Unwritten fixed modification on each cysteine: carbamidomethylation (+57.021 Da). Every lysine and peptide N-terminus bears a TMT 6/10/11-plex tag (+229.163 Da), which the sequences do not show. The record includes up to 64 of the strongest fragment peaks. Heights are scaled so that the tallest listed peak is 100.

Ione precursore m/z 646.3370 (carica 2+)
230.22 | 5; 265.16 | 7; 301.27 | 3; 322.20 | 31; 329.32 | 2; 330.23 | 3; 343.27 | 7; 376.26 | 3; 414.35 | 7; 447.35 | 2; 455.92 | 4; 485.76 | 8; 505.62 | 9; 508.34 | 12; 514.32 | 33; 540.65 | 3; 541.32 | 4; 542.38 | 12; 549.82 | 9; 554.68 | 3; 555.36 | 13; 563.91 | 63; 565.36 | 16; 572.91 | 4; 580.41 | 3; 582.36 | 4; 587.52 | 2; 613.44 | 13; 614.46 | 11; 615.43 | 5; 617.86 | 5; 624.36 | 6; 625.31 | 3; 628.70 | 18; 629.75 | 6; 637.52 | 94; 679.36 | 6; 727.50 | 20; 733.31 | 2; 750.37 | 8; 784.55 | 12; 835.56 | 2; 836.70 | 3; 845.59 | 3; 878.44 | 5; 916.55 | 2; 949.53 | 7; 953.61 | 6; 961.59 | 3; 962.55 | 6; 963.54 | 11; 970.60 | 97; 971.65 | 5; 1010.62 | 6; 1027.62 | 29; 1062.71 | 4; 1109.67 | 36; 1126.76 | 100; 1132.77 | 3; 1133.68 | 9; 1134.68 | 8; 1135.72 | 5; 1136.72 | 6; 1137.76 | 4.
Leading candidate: LAQANGWGVM[Oxidation] - almost certain, 99%
Mods: oxidation on M10; Molecular formula: C54[13C]4H91N14[15N]O16S; Species: Homo sapiens; Precursor neutral mass: 1290.659 Da; Cleavage: one end was not made by the enzyme; Order taken from the database: none
Peak assignments: 265.16 y2 +VM[Oxidation], 322.20 y3 +G, 508.34 y4 +W, 565.36 y5 +G, 679.36 y6 +N, 750.37 y7 +A, 878.44 y8 +Q, 949.53 y9 +A, 343.27 b1 +L, 414.35 b2 +A, 542.38 b3 +Q, 613.44 b4 +A, 727.50 b5 +N, 784.55 b6 +G, 970.60 b7 +W, 1027.62 b8 +G, 1126.76 b9 +V, 733.31 y7-NH3, 953.61 b7-NH3, 1010.62 b8-NH3, 1109.67 b9-NH3, 514.32 a3, 637.52 prec-H2O++, 971.65 b7 M+1

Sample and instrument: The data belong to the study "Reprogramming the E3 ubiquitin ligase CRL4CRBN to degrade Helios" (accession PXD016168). Sample origin: Homo sapiens. Sample details: run type: fraction series; strain: Jurkat; material: cells; health: T-cell acute lymphoblastic leukemia cell line; time: 4 hours; tmt channels: vehicle (DMSO) x3, ALV1 1 µM, ALV2 1 µM; fraction: 14. The peptides come from proteins digested with trypsin. Acquisition details: instrument Orbitrap Fusion Lumos, fragmentation CID. Fragment masses are of low resolution, good to about 0.5 m/z.